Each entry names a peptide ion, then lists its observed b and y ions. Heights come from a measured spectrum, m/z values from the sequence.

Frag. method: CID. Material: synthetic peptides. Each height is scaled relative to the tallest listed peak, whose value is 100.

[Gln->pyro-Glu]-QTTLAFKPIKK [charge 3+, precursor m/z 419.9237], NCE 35
147.1128 (I=7) y1
194.6496 (I=2) y3^2
213.0870 (I=6) b2
243.1759 (I=10) y4^2
275.2078 (I=2) y2
307.2234 (I=30) y5^2
314.1347 (I=11) b3
380.7576 (I=100) y6^2
387.2133 (I=2) b7^2
388.2918 (I=3) y3
427.2187 (I=22) b4
472.8182 (I=72) y8^2
485.3446 (I=76) y4
498.2558 (I=30) b5
523.3420 (I=73) y9^2
573.8659 (I=2) y10^2
613.4396 (I=9) y5
645.3243 (I=6) b6

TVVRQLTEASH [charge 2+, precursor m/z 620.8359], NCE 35
201.1234 (I=1) b2
243.1088 (I=17) y2
300.1918 (I=1) b3
314.1459 (I=14) y3
443.1885 (I=16) y4
456.2929 (I=6) b4
464.2665 (I=2) b8^2
471.2436 (I=3) y8^2
499.7851 (I=4) b9^2
520.7778 (I=40) y9^2
543.3011 (I=5) b10^2
544.2361 (I=18) y5
570.3120 (I=9) y10^2
584.3515 (I=9) b5
657.3203 (I=3) y6
697.4355 (I=24) b6
785.3788 (I=4) y7
798.4832 (I=16) b7
927.5258 (I=41) b8
941.4799 (I=3) y8
998.5629 (I=59) b9
1040.5483 (I=5) y9
1085.5950 (I=100) b10

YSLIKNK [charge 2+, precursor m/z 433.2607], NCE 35
147.1128 (I=7) y1
251.1026 (I=42) b2
251.6710 (I=3) y4^2
261.1557 (I=19) y2
308.2130 (I=29) y5^2
351.7291 (I=33) y6^2
360.2080 (I=1) b6^2
364.1867 (I=11) b3
389.2507 (I=38) y3
477.2708 (I=8) b4
502.3347 (I=59) y4
605.3657 (I=5) b5
615.4188 (I=100) y5
702.4509 (I=42) y6
719.4086 (I=10) b6

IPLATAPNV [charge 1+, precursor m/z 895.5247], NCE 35
329.1819 (I=19) y3
395.2653 (I=4) b4
400.2191 (I=7) y4
496.3130 (I=9) b5
501.2667 (I=3) y5
567.3501 (I=100) b6
572.3038 (I=5) y6
664.4028 (I=1) b7
685.3879 (I=2) y7
778.4457 (I=10) b8
782.4407 (I=7) y8

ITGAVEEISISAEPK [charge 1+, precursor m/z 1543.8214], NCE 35
531.2773 (I=45) y5
571.3086 (I=14) b6
644.3614 (I=23) y6
700.3512 (I=74) b7
731.3934 (I=100) y7
813.4352 (I=64) b8
844.4775 (I=36) y8
900.4673 (I=42) b9
973.5201 (I=41) y9
1013.5513 (I=28) b10
1100.5834 (I=34) b11
1102.5626 (I=27) y10
1171.6205 (I=9) b12
1201.6311 (I=18) y11
1272.6682 (I=15) y12
1300.6631 (I=46) b13
1329.6897 (I=53) y13
1397.7158 (I=5) b14
1430.7373 (I=20) y14

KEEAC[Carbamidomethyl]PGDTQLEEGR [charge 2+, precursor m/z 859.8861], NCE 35
258.1448 (I=1) b2
361.1830 (I=6) y3
387.1874 (I=2) b3
458.2245 (I=3) b4
490.2256 (I=4) y4
551.2622 (I=2) y10^2
603.3097 (I=4) y5
618.2552 (I=14) b5
631.2775 (I=3) y11^2
731.3682 (I=3) y6
772.3294 (I=1) b7
795.8387 (I=2) y14^2
832.4159 (I=40) y7
887.3564 (I=20) b8
947.4429 (I=4) y8
988.4041 (I=1) b9
1004.4644 (I=6) y9
1101.5171 (I=100) y10
1116.4626 (I=2) b10
1229.5466 (I=3) b11
1261.5477 (I=16) y11
1332.5848 (I=11) y12
1358.5892 (I=4) b12
1461.6274 (I=7) y13
1487.6318 (I=4) b13
1590.6700 (I=4) y14

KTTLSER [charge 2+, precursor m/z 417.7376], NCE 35
175.1190 (I=14) y1
230.1499 (I=6) b2
303.1663 (I=2) y5^2
304.1616 (I=3) y2
331.1976 (I=2) b3
353.6901 (I=1) y6^2
391.1936 (I=33) y3
444.2816 (I=2) b4
504.2776 (I=12) y4
531.3137 (I=1) b5
605.3253 (I=60) y5
660.3563 (I=5) b6
706.3730 (I=100) y6

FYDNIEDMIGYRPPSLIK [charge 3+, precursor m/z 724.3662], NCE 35
311.1390 (I=7) b2
327.7129 (I=1) y6^2
426.1660 (I=4) b3
487.2951 (I=1) y8^2
515.8058 (I=7) y9^2
540.2089 (I=3) b4
572.3478 (I=5) y10^2
637.8681 (I=13) y11^2
653.2930 (I=13) b5
654.4185 (I=9) y6
695.3816 (I=16) y12^2
759.9029 (I=65) y13^2
782.3356 (I=1) b6
816.4449 (I=15) y14^2
873.4664 (I=19) y15^2
897.3625 (I=2) b7
930.9799 (I=100) y16^2
956.4509 (I=1) b16^2
973.5829 (I=3) y8
1012.9930 (I=11) b17^2
1141.4871 (I=1) b9

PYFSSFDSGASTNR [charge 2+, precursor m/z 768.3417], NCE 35
261.1234 (I=33) b2
289.1619 (I=2) y2
390.2096 (I=11) y3
408.1918 (I=26) b3
477.2416 (I=54) y4
477.7174 (I=12) y9^2
495.2238 (I=12) b4
548.2787 (I=13) y5
564.7495 (I=13) y11^2
582.2559 (I=13) b5
605.3002 (I=38) y6
638.2836 (I=16) y12^2
692.3322 (I=88) y7
719.8153 (I=10) y13^2
729.3243 (I=17) b6
807.3591 (I=76) y8
844.3512 (I=55) b7
931.3832 (I=8) b8
954.4276 (I=66) y9
988.4047 (I=5) b9
1041.4596 (I=64) y10
1059.4418 (I=18) b10
1128.4916 (I=91) y11
1146.4739 (I=5) b11
1247.5215 (I=1) b12
1275.5601 (I=100) y12
1361.5645 (I=1) b13
1438.6233 (I=6) y13

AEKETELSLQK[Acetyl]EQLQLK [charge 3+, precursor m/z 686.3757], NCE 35
201.0870 (I=1) b2
260.1969 (I=24) y2
329.1819 (I=5) b3
379.7240 (I=1) y6^2
388.2554 (I=33) y3
401.2031 (I=2) b7^2
444.7191 (I=5) b8^2
458.2245 (I=4) b4
464.7767 (I=17) y7^2
501.3395 (I=55) y4
528.8060 (I=30) y8^2
559.2722 (I=5) b5
565.2904 (I=20) b10^2
585.3481 (I=32) y9^2
629.3981 (I=82) y5
650.3432 (I=60) b11^2
714.8644 (I=17) b12^2
749.9274 (I=5) y12^2
758.4407 (I=72) y6
778.8937 (I=43) b13^2
800.4512 (I=4) y13^2
801.3989 (I=42) b7
835.4358 (I=66) b14^2
864.9725 (I=3) y14^2
888.4309 (I=28) b8
899.4651 (I=95) b15^2
928.5462 (I=58) y7
956.0071 (I=100) b16^2
1001.5150 (I=20) b9
1056.6047 (I=31) y8
1129.5735 (I=10) b10
1169.6888 (I=3) y9
1299.6791 (I=3) b11